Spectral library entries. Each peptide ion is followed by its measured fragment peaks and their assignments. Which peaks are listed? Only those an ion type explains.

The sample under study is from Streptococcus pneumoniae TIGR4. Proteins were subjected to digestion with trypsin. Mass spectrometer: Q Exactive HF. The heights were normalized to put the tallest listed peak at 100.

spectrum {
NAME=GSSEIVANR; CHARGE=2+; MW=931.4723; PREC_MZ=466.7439
|m/z|интенсивность|отнесение|
|---|---|---|
|72.081|18|immonium V|
|86.096|17|immonium L/I|
|145.061|15|b2|
|175.118|15|y1|
|214.082|17|b3-H2O|
|217.081|27|internal SE|
|360.200|47|y3|
|459.266|100|y4|
|572.348|40|y5|
}
Confidence: secure

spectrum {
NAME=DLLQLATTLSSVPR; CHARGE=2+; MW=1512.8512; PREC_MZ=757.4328
|m/z|интенсивность|отнесение|
|---|---|---|
|175.118|22|y1|
|201.122|64|a2|
|229.117|82|b2|
|242.148|46|internal LQ|
|255.144|17|y2-NH3|
|272.171|34|y2|
|342.202|32|b3|
|371.237|15|y3|
|458.272|12|y4|
|470.256|12|b4|
|545.300|24|y5|
|860.477|57|y8|
|913.498|14|y9-H2O|
|931.518|100|y9|
|1044.610|60|y10|
|1172.669|23|y11|
}
Confidence: secure

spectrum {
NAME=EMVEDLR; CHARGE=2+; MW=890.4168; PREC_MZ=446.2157
|m/z|интенсивность|отнесение|
|---|---|---|
|72.081|88|immonium V|
|86.097|21|immonium L/I|
|175.119|26|y1|
|233.096|16|a2|
|243.081|10|b2-H2O|
|261.087|10|b2|
|288.203|100|y2|
|403.225|21|y3|
|532.275|24|y4|
|631.333|14|y5|
}
Confidence: secure